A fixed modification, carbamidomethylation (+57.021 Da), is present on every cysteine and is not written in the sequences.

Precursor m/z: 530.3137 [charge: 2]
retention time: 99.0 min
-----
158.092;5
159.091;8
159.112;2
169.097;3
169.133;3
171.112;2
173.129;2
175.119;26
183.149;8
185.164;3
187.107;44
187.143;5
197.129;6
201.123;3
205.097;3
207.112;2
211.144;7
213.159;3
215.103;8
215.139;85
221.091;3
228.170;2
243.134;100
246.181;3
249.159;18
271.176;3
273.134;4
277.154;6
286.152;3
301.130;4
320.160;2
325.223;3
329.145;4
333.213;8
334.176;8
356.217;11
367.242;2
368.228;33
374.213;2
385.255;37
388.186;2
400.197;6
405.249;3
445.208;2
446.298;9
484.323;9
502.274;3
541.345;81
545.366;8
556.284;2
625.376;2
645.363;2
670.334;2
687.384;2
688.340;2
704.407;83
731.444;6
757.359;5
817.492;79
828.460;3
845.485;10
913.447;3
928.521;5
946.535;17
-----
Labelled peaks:
175.119 → y1
385.255 → y3
484.323 → y4
541.345 → y5
271.176 → y5++
704.407 → y6
817.492 → y7
946.535 → y8
243.134 → b2
356.217 → b3
158.092 → y1-NH3
367.242 → y3-H2O
368.228 → y3-NH3
687.384 → y6-NH3
928.521 → y8-H2O
215.139 → a2
169.133 → VP-CO internal
183.149 → PI-CO internal
197.129 → VP internal
211.144 → PI internal
221.091 → YG internal
249.159 → LY-CO internal
277.154 → LY internal
320.160 → YGV internal
334.176 → LYG internal
Leading candidate: LELYGVPIR (99%)
PTMs: none
Molecular formula: C50H82N12O13
Calculated mass: 1058.6124 Da
Intensity explained: 77%
Backbone bonds with an ion: 7 of 8
Protein match: Ferric uptake regulation protein (mur, Q5LQL1)
Protein positions: 127-135
Taxon: Ruegeria pomeroyi
Observed mass: 1058.613 Da
Residues whose order the peaks leave open: P7-I8
Likely co-fragmented peptide: DVNWVLSVK, 2+, precursor 530.29. Ions: b2 215.103, y2 246.181, b3 329.145, y3 333.213, y4 446.298, y5 545.366, y6 731.444, y7 845.485

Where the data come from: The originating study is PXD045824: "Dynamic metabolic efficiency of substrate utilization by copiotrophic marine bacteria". Organisms in this study: Alteromonas macleodii and Ruegeria pomeroyi DSS-3. Sample details: strain: DSS-3; material: cells; medium: acetate. Proteolytic enzyme: trypsin. The instrument used was Orbitrap Fusion.